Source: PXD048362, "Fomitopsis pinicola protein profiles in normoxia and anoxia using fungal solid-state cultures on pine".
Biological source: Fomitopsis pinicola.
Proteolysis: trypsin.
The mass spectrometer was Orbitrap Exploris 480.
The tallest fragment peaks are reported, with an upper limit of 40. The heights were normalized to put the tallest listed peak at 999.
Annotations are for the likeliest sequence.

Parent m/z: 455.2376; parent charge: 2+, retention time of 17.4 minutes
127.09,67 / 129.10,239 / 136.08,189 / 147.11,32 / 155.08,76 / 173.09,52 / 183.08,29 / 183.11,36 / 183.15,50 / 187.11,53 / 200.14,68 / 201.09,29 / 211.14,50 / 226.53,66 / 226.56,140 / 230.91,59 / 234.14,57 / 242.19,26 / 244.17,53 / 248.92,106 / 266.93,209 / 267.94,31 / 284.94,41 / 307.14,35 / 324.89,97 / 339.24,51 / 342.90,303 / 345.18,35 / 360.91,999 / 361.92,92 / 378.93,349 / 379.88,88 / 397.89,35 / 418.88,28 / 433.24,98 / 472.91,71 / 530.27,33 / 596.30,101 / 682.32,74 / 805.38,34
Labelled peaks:
147.11 y1 +K
234.14 y2 +S
433.24 y4 +AQ
596.30 y5 +Y
201.09 b2 +EA
129.10 y1-H2O
345.18 y3-NH3
183.08 b2-H2O
173.09 a2
136.08 Imm-Y
Proposed sequence: EALYAQSK
Probability: 99%
Runners-up: none in contention
PTMs: none
Elemental formula: C40H64N10O14
Intensity explained: 20%
Backbone bonds with an ion: 5 of 7